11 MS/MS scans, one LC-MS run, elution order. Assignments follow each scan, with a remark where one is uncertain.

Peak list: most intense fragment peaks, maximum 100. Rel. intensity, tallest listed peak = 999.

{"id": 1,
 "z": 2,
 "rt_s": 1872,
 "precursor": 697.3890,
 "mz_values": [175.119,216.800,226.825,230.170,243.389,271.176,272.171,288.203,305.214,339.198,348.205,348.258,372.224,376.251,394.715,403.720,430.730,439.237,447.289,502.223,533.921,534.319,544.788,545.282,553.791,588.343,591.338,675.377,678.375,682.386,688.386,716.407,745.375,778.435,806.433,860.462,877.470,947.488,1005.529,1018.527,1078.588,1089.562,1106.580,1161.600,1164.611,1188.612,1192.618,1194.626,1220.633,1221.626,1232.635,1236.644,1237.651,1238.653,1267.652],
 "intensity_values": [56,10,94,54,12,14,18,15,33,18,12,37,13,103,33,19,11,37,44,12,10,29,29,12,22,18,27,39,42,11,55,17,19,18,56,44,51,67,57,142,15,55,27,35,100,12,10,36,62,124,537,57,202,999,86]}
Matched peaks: 175.119 is y1, 288.203 is y2, 588.343 is y5, 716.407 is y6, 860.462 is y8, 430.730 is y8++, 947.488 is y9, 1018.527 is y10, 376.251 is b1, 447.289 is b2, 534.319 is b3, 591.338 is b4, 678.375 is b5, 806.433 is b6, 877.470 is b7, 1005.529 is b8, 1106.580 is b9, 271.176 is y2-NH3, 372.224 is y3-NH3, 1089.562 is b9-NH3, 348.258 is a1, 778.435 is a6, 688.386 is precursor-H2O++, 305.214 is cleaved tag
Ranking: {"[TMTpro]-AASGSQAQTLR": 0.99}
Modified residues: a TMTpro tag on the N-terminus; Theoretical neutral mass: 1392.7646 Da; Share of listed intensity explained: 27%; Bond coverage: 10 of 10

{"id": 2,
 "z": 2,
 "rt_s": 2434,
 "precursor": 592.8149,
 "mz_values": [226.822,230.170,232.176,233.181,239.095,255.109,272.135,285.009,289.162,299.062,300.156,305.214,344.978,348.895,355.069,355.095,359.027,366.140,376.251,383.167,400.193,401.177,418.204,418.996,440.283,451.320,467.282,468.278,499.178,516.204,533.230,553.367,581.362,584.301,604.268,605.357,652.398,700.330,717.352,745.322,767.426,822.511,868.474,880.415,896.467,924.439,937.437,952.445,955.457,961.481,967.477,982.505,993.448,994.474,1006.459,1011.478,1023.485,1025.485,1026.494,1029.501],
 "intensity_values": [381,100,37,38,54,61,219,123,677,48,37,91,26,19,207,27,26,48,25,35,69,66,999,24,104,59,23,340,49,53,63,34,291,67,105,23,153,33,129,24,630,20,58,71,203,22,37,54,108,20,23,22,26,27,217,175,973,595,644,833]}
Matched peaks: 289.162 is y2, 418.204 is y3, 533.230 is y4, 604.268 is y5, 717.352 is y6, 468.278 is b1, 581.362 is b2, 652.398 is b3, 767.426 is b4, 896.467 is b5, 272.135 is y2-NH3, 400.193 is y3-H2O, 401.177 is y3-NH3, 516.204 is y4-NH3, 700.330 is y6-NH3, 440.283 is a1, 553.367 is a2, 868.474 is a5, 584.301 is precursor-NH3++, 300.156 is LAD internal, 305.214 is cleaved tag
Ranking: {"[TMTpro]-YLADENR": 0.95}
Modified residues: a TMTpro tag on the N-terminus; Theoretical neutral mass: 1183.6158 Da; Share of listed intensity explained: 45%; Bond coverage: 5 of 6

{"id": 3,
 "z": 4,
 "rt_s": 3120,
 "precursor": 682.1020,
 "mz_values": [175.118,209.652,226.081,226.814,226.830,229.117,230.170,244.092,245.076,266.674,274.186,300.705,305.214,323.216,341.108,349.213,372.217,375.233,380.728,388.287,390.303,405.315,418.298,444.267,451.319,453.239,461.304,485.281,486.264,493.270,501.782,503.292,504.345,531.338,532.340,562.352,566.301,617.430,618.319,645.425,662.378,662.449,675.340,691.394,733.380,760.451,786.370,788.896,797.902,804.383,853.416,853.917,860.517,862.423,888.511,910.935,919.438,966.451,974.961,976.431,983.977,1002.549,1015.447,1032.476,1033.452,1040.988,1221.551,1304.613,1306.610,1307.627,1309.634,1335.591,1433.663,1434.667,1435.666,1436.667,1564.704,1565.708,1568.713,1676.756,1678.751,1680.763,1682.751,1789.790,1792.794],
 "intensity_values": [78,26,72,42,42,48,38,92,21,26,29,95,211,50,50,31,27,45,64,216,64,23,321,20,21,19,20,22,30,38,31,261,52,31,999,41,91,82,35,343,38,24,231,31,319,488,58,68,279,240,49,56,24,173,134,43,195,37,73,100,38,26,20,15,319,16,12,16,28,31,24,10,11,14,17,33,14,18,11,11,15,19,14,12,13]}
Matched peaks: 175.118 is y1, 274.186 is y2, 375.233 is y3, 503.292 is y4, 618.319 is y5, 675.340 is y6, 804.383 is y7, 976.431 is y9, 1033.452 is y10, 733.380 is y11++, 797.902 is y12++, 862.423 is y13++, 919.438 is y14++, 1040.988 is y16++, 418.298 is b1, 532.340 is b2, 645.425 is b3, 760.451 is b4, 888.511 is b5, 1002.549 is b6, 485.281 is y4-H2O, 486.264 is y4-NH3, 786.370 is y7-H2O, 1015.447 is y10-H2O, 788.896 is y12-H2O++, 853.416 is y13-H2O++, 853.917 is y13-NH3++, 910.935 is y14-NH3++, 974.961 is y15-NH3++, 1032.476 is y16-NH3++, 390.303 is a1, 504.345 is a2, 617.430 is a3, 860.517 is a5, 229.117 is LD internal, 244.092 is DQ internal, 245.076 is DE internal, 562.352 is EK[TMTpro] internal, 662.378 is K[TMTpro]GGD internal, 691.394 is EEK[TMTpro] internal, 305.214 is cleaved tag
Ranking: {"[TMTpro]-LNLDQNEEK[TMTpro]GGDEGDQTVR": 0.99}
Modified residues: a TMTpro tag on the N-terminus and a TMTpro tag on K9; Theoretical neutral mass: 2724.3812 Da; Share of listed intensity explained: 79%; Bond coverage: 17 of 18

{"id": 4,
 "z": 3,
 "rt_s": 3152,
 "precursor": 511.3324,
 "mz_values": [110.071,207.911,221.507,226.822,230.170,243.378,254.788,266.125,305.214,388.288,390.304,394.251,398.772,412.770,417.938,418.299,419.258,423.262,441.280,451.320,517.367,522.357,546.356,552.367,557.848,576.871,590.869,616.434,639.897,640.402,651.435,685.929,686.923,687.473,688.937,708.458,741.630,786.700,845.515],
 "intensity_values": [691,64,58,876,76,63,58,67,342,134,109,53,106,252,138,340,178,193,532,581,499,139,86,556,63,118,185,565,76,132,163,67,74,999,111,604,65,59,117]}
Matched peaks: 451.320 is y1, 552.367 is y2, 651.435 is y3, 708.458 is y4, 845.515 is y5, 423.262 is y5++, 557.848 is y8++, 418.299 is b1, 517.367 is b2, 616.434 is b3, 687.473 is b4, 412.770 is b5++, 441.280 is b6++, 390.304 is a1, 266.125 is AHG internal, 110.071 is Imm-H, 305.214 is cleaved tag
Ranking: {"[TMTpro]-IVVAHGVTK[TMTpro]": 0.99}
Modified residues: a TMTpro tag on the N-terminus and a TMTpro tag on K9; Theoretical neutral mass: 1530.9743 Da; Share of listed intensity explained: 70%; Bond coverage: 8 of 8

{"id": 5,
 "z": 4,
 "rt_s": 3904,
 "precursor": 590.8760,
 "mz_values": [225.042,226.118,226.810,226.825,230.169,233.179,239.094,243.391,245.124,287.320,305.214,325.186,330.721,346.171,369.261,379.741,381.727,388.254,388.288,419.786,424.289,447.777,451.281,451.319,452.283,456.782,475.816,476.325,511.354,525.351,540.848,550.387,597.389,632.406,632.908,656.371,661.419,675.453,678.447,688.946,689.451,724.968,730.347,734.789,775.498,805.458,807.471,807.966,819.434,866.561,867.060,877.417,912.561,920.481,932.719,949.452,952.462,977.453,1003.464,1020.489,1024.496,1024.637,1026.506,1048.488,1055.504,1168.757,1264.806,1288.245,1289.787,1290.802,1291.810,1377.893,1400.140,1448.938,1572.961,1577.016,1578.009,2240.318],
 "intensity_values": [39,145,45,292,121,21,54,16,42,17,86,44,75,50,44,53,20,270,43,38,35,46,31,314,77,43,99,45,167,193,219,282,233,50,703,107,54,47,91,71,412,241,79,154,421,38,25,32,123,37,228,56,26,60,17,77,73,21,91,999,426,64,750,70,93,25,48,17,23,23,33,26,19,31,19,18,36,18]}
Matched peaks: 451.319 is y1, 550.387 is y2, 678.447 is y3, 775.498 is y4, 388.254 is y4++, 912.561 is y5, 456.782 is y5++, 369.261 is b1++, 419.786 is b2++, 476.325 is b3++, 540.848 is b4++, 597.389 is b5++, 1264.806 is b6, 632.908 is b6++, 1377.893 is b7, 689.451 is b7++, 1448.938 is b8, 724.968 is b8++, 661.419 is y3-NH3, 379.741 is y4-NH3++, 325.186 is PQV internal, 305.214 is cleaved tag
Ranking: {"[TMTpro]-K[TMTpro]TIEIALAHPQVK[TMTpro]": 0.99}
Modified residues: a TMTpro tag on the N-terminus, a TMTpro tag on K1 and a TMTpro tag on K13; Theoretical neutral mass: 2359.4773 Da; Share of listed intensity explained: 40%; Bond coverage: 12 of 12
Likely also present: [TMTpro]-FFGYTSR/2 at m/z 591.32, with 656.371 is b3, 730.347 is y6, 819.434 is b4, 920.481 is b5

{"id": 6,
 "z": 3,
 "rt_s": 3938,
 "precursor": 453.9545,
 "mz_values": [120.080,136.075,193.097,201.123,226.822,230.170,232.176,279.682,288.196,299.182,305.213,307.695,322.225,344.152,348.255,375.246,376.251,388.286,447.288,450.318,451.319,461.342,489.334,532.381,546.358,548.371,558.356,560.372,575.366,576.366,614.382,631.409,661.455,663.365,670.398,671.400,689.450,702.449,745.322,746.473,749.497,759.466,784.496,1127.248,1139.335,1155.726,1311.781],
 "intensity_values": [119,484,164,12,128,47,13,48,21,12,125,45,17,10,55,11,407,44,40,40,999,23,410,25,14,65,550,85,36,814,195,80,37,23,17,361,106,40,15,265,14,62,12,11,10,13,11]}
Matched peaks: 451.319 is y1, 614.382 is y2, 307.695 is y2++, 671.400 is y3, 376.251 is b1, 489.334 is b2, 576.366 is b3, 689.450 is b4, 746.473 is b5, 299.182 is y2-NH3++, 558.356 is b3-H2O, 348.255 is a1, 461.342 is a2, 548.371 is a3, 661.455 is a4, 201.123 is LS internal, 136.075 is Imm-Y, 305.213 is cleaved tag
Ranking: {"[TMTpro]-ALSLGYK[TMTpro]": 0.99}
Modified residues: a TMTpro tag on the N-terminus and a TMTpro tag on K7; Theoretical neutral mass: 1358.8419 Da; Share of listed intensity explained: 81%; Bond coverage: 6 of 6

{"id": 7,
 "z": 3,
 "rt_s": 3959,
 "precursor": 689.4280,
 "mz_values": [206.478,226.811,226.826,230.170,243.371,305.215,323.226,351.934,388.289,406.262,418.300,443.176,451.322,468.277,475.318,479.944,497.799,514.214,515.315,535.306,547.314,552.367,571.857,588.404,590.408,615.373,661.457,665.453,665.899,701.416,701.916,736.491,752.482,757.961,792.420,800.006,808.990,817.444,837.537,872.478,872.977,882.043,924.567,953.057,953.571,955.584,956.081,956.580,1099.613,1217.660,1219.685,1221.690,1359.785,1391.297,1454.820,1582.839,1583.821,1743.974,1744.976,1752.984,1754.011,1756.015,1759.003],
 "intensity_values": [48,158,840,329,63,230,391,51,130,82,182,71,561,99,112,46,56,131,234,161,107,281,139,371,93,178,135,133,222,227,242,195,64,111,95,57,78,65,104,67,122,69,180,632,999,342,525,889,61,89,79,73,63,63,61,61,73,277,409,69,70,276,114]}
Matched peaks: 451.322 is y1, 552.367 is y2, 665.453 is y3, 736.491 is y4, 837.537 is y5, 924.567 is y6, 800.006 is y9++, 468.277 is b1, 515.315 is b3++, 571.857 is b4++, 615.373 is b5++, 665.899 is b6++, 701.416 is b7++, 757.961 is b8++, 305.215 is cleaved tag, 701.916 is b7++ isotope
Ranking: {"[TMTpro]-YK[TMTpro]ELSTALTK[TMTpro]": 0.99}
Modified residues: a TMTpro tag on the N-terminus, a TMTpro tag on K2 and a TMTpro tag on K10; Theoretical neutral mass: 2065.2605 Da; Share of listed intensity explained: 25%; Bond coverage: 8 of 9

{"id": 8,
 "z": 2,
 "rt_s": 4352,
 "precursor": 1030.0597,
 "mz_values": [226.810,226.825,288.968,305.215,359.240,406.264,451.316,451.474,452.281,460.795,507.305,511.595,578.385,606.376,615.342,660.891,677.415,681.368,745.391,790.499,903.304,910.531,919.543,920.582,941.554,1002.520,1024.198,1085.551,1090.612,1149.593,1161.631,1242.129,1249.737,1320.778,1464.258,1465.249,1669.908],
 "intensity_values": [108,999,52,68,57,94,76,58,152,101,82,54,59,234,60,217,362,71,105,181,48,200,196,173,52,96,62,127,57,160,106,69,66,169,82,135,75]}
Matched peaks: 451.316 is y1, 910.531 is y5, 452.281 is b1, 615.342 is b2, 1002.520 is b6, 1149.593 is b7, 305.215 is cleaved tag
Ranking: {"[TMTpro]-FYTGTQFPAQYK[TMTpro]": 0.90}
Modified residues: a TMTpro tag on the N-terminus and a TMTpro tag on K12; Theoretical neutral mass: 2058.1072 Da; Share of listed intensity explained: 16%; Bond coverage: 5 of 11
Likely also present: [TMTpro]-TTVAIEGGGAEESFDATIDK[TMTpro]EAIR/3 at m/z 1030.22, with 359.240 is y3, 507.305 is b2, 606.376 is b3, 677.415 is b4, 790.499 is b5, 919.543 is b6, 920.582 is y5, 1249.737 is y8, 1320.778 is y9, 1669.908 is y12

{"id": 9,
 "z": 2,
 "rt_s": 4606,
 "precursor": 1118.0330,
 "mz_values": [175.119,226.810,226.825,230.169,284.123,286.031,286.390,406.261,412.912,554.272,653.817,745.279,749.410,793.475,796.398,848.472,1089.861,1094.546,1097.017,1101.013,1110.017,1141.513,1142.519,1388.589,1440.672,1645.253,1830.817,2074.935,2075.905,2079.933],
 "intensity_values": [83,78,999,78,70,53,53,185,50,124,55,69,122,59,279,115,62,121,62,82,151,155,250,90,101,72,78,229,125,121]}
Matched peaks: 175.119 is y1, 554.272 is y4, 796.398 is y6, 1141.513 is y9, 406.261 is b1, 749.410 is b4, 848.472 is b5, 1094.546 is b7
Ranking: {"[TMTpro]-TTNQVMDTEDLEMFTR": 0.90}
Modified residues: a TMTpro tag on the N-terminus; Theoretical neutral mass: 2234.0520 Da; Share of listed intensity explained: 28%; Bond coverage: 7 of 15

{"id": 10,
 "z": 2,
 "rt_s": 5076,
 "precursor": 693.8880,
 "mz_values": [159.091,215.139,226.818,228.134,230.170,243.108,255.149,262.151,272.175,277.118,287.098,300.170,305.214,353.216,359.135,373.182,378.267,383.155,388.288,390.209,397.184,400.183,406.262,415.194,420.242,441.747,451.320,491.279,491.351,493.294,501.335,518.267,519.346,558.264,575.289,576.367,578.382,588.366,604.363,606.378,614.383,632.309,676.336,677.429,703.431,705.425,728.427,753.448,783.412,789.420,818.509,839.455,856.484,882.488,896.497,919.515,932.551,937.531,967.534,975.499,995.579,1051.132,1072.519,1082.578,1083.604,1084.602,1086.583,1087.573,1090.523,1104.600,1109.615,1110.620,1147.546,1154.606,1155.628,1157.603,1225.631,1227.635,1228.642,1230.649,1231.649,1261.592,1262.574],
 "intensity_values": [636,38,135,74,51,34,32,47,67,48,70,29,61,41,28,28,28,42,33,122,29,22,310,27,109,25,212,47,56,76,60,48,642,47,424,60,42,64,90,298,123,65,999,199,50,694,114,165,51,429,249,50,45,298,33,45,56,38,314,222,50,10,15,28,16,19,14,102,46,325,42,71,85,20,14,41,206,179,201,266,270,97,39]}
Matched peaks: 783.412 is y7, 896.497 is y8, 967.534 is y9, 420.242 is b1, 491.279 is b2, 604.363 is b3, 703.431 is b4, 937.531 is b6, 1084.602 is b7, 1155.628 is b8, 919.515 is b6-H2O, 576.367 is a3, 305.214 is cleaved tag
Ranking: {"[TMTpro]-DAIVSFFAGR": 0.90}
Modified residues: a TMTpro tag on the N-terminus; Theoretical neutral mass: 1385.7628 Da; Share of listed intensity explained: 9%; Bond coverage: 7 of 9
Likely also present: [TMTpro]-TLWINGDWITGQGASR/3 at m/z 693.70, with 262.151 is y2, 390.209 is y4, 518.267 is y5, 519.346 is b2, 575.289 is y6, 676.336 is y7, 705.425 is b3, 789.420 is y8, 818.509 is b4, 932.551 is b5, 975.499 is y9, 1090.523 is y10, 1104.600 is b7, 1147.546 is y11, 1261.592 is y12

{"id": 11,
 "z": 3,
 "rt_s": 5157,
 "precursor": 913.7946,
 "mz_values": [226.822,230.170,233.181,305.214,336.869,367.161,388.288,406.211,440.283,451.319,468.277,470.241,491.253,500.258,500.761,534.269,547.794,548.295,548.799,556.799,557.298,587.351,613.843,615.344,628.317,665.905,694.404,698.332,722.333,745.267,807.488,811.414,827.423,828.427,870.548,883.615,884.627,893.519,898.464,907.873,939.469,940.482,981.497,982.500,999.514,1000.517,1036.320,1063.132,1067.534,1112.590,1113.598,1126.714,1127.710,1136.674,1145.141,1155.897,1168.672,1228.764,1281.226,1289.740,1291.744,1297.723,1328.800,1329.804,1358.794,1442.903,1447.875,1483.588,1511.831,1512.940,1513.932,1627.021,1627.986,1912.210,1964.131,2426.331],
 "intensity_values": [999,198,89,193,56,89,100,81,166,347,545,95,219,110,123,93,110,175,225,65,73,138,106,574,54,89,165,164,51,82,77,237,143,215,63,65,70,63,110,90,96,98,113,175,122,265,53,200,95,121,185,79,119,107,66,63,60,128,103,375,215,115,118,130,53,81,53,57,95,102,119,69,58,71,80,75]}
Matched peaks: 451.319 is y1, 694.404 is y3, 807.488 is y4, 698.332 is b3, 811.414 is b4, 939.469 is b5, 1067.534 is b6, 305.214 is cleaved tag
Ranking: {"[TMTpro]-DYDLQQMVLEYDDINEK[TMTpro]": 0.70, "[TMTpro]-DYDLQQMVLEYDDLNEK[TMTpro]": 0.15}
Mass alone cannot separate the I and L versions.

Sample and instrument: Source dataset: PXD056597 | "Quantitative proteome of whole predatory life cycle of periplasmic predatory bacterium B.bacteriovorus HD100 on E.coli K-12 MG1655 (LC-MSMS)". This sample is of Bdellovibrio bacteriovorus HD100 origin. Sample details: strain: HD100 and K-12 MG1655; material: cell pellet; genotype: wild type; medium: Ca/HEPES buffer. The peptides result from digestion with trypsin. Spectra were acquired on Orbitrap Fusion Lumos.